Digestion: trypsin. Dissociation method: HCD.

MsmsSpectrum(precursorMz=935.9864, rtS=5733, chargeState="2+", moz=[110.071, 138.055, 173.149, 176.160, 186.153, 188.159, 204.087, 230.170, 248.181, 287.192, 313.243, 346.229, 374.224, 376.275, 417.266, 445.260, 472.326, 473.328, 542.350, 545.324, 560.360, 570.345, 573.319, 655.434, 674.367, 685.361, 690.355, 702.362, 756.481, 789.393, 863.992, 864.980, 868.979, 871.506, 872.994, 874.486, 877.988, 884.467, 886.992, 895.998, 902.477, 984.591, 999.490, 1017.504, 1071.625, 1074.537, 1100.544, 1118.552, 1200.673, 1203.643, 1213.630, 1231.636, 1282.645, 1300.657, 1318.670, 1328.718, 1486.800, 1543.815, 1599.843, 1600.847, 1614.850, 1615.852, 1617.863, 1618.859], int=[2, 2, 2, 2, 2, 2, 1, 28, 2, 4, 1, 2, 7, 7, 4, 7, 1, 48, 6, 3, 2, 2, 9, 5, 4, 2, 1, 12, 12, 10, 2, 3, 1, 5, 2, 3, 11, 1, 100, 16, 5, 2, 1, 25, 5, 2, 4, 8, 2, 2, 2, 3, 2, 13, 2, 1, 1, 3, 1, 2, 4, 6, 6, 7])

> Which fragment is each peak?
376.28	y1
473.33	y2
287.19	b1
374.22	b2
445.26	b3
573.32	b4
702.36	b5
789.39	b6
902.48	b7
1017.50	b8
1118.55	b9
1231.64	b10
542.35	y3-H3PO4
655.43	y4-H3PO4
756.48	y5-H3PO4
871.51	y6-H3PO4
984.59	y7-H3PO4
1071.63	y8-H3PO4
1200.67	y9-H3PO4
1328.72	y10-H3PO4
1486.80	y12-H3PO4
884.47	b7-H2O
999.49	b8-H2O
1100.54	b9-H2O
1213.63	b10-H2O
1300.66	b11-H3PO4
346.23	a2
417.27	a3
545.32	a4
674.37	a5
874.49	a7
1203.64	a10
886.99	precursor-H3PO4++
230.17	tag ion

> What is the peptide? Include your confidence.
(tmt)-GSAQESLDTIS(ph)PK(tmt)
Probability correct: 0.99
Not ruled out: none

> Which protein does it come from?
Microtubule-associated protein 2 (Map2, P20357), residues 598 to 610.